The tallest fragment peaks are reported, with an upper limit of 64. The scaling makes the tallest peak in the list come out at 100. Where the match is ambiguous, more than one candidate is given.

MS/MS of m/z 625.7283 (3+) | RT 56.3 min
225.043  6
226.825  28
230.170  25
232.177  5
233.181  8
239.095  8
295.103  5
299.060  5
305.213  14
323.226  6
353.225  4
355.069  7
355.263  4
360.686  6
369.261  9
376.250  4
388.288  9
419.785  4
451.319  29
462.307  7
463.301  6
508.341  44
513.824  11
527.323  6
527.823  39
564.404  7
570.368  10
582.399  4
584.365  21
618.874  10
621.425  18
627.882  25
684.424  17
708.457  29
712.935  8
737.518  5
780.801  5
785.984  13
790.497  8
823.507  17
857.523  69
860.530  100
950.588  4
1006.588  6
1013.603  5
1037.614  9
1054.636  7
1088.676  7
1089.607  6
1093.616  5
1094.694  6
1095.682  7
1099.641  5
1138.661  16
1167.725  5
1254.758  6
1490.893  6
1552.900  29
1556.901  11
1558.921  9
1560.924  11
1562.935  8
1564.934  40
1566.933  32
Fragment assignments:
y1: 451.319
y2: 508.341
y3: 621.425
y4: 708.457
y6: 950.588
y7: 1037.614
y8: 1138.661
b1: 737.518
b1++: 369.261
b2++: 419.785
b3++: 463.301
b4: 1054.636
b4++: 527.823
b5: 1167.725
b5++: 584.365
b6: 1254.758
b6++: 627.882
b7++: 684.424
b8++: 712.935
b6-H2O++: 618.874
tag ion: 305.213
Interpretation: (tmtpro)-K(tmtpro)TSELSLGK(tmtpro) 99%
Modifications: a TMTpro tag on the N-terminus, a TMTpro tag on K1 and a TMTpro tag on K9
Elemental formula: C65[13C]21H150N14[15N]6O24
Monoisotopic mass: 1874.1658 Da
Precursor error: -1.5 ppm
Bonds covered: 8 of 8
From protein: Transporter (Bd3770, Q6MGZ4)
Stretches of unproven order: none

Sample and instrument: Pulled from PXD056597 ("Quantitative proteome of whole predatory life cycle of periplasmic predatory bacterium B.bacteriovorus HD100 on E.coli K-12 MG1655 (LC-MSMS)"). The biological material was derived from Bdellovibrio bacteriovorus HD100. Conditions of this sample: strain: HD100 and K-12 MG1655; material: cell pellet; genotype: wild type; medium: Ca/HEPES buffer. Proteins were proteolysed with trypsin. Run on Orbitrap Fusion Lumos.